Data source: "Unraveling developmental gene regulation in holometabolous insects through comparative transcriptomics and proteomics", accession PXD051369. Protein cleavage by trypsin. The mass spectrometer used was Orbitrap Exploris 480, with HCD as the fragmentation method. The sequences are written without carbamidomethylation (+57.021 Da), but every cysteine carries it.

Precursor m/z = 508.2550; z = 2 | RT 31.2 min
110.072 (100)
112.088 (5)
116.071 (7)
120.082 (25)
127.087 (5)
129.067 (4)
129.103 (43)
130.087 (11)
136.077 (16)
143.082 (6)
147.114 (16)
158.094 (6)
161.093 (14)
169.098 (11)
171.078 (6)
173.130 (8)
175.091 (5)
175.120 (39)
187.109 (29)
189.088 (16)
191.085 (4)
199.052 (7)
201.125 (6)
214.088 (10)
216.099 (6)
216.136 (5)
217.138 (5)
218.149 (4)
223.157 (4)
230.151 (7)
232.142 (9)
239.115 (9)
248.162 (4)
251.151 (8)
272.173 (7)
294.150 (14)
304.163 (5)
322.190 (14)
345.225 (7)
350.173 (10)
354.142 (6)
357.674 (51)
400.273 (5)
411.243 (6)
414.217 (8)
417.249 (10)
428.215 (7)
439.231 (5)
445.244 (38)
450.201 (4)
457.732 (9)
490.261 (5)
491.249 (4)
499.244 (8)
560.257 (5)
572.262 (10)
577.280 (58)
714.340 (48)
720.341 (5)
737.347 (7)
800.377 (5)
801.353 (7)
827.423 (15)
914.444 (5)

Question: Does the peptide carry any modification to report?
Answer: No, there is none to report.

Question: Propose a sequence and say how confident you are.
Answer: {"TSLHCIER": "firm, 99%"}

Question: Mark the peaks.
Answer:
110.07: imm. H
577.28: y4+
357.67: y5++
714.34: y5+
175.12: y1+
189.09: b2+
827.42: y6+
161.09: a2+
417.25: y3+
457.73: y7++
251.15: internal LH
414.22: y6++
173.13: internal SL-CO
201.13: internal SL
158.09: y1-NH3+
171.08: b2-H2O+
304.16: y2+
439.23: b4+
112.09: imm. R-NH3
560.26: y4-NH3+
223.16: internal LH-CO

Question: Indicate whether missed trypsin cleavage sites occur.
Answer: None.

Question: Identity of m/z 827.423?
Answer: mz=827.423; ion=y6+; description=the last 6 residues (LHCIER), charge 1+

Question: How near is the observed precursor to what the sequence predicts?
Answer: By calculation the m/z is 508.2531, which means an error of +3.7 ppm.

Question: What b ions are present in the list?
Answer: b2 and b4.